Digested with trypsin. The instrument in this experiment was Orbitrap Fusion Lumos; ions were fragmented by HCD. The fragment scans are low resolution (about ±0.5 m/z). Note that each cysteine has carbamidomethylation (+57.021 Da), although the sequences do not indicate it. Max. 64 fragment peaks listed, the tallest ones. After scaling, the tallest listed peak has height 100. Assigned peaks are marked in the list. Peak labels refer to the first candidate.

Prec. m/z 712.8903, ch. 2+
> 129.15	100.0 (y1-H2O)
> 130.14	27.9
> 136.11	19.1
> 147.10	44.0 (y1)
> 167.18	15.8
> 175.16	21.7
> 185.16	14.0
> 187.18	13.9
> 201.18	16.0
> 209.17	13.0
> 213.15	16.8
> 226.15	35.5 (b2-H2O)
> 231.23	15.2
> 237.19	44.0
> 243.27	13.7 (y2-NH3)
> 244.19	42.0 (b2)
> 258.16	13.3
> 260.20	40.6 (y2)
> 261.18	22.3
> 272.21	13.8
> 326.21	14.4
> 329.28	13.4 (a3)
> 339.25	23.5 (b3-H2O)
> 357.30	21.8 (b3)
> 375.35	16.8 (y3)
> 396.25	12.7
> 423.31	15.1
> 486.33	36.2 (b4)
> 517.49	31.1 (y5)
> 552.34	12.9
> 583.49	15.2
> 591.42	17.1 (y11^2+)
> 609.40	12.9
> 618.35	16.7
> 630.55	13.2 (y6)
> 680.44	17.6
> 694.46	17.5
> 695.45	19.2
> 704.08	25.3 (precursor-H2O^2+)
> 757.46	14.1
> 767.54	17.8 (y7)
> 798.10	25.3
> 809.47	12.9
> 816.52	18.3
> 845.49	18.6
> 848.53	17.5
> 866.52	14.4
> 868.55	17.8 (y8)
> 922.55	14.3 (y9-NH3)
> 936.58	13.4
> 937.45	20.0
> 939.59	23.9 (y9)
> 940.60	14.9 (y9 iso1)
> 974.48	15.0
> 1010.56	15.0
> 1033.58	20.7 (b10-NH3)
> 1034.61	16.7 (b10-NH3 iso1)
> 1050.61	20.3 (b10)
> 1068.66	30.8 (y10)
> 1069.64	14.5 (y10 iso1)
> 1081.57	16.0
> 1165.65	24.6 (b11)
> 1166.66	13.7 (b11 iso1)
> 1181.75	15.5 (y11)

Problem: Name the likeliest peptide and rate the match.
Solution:
1. DKLEATHIAADIK - near certain, 99%